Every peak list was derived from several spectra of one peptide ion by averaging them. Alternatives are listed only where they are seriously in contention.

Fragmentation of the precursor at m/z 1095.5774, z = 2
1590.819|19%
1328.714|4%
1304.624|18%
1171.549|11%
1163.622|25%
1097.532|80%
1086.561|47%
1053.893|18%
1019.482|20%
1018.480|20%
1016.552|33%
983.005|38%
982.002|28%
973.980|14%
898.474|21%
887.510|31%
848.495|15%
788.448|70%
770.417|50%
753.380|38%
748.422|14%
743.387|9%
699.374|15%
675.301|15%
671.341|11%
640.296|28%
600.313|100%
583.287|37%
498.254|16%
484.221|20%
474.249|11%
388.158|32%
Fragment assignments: 788.45 = y7; 887.51 = y8; 1016.55 = y9; 1163.62 = y10; 1590.82 = y14; 982.00 = y17(2+); 388.16 = b3; 600.31 = b5; 770.42 = b7; 898.47 = b8; 484.22 = b4-NH3; 583.29 = b5-NH3; 753.38 = b7-NH3; 1086.56 = parent-H2O(2+)
Leading candidate: QVC[Carbamidomethyl]IVGLQEFEVSDVQIVK 0.99
PTMs: carbamidomethylation on C3 | Monoisotopic mass: 2189.1402 Da | Matched intensity: 61% | Bond coverage: 9 of 18 | Order not fixed by the main ion series: Q1-V2, I4-V5, G6-L7, S13-K19

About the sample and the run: The analysed material came from Zea mays. Fragment ions were generated by CID.